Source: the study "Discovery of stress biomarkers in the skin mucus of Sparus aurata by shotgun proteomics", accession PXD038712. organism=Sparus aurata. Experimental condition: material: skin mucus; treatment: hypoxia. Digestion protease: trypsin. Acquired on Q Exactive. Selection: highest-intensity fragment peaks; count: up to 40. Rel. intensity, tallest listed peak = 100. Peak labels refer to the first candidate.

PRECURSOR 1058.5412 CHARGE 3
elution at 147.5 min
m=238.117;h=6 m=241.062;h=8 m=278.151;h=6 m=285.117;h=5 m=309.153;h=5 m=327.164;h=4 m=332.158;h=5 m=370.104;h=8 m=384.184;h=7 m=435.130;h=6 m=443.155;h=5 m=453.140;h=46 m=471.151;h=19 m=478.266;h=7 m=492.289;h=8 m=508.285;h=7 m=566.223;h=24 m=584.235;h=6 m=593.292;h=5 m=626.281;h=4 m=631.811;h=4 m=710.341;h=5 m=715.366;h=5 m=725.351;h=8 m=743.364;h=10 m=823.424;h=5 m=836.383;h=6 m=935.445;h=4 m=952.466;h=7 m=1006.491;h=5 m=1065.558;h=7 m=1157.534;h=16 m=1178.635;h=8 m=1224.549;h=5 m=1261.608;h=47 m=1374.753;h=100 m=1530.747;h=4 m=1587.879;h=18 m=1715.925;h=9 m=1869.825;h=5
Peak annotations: 492.289 y4; 836.383 y7 +NDD; 935.445 y8 +V; 1006.491 y9 +A; 1261.608 y12 +PSA; 1530.747 y15 +PTA
Rank 1: AAPASAGSLLVDVFSEAGPTAPSAAVNDDGFLR
Probability correct: 60%
Not ruled out: none of these (40%)
Neutral mass: 3172.602 Da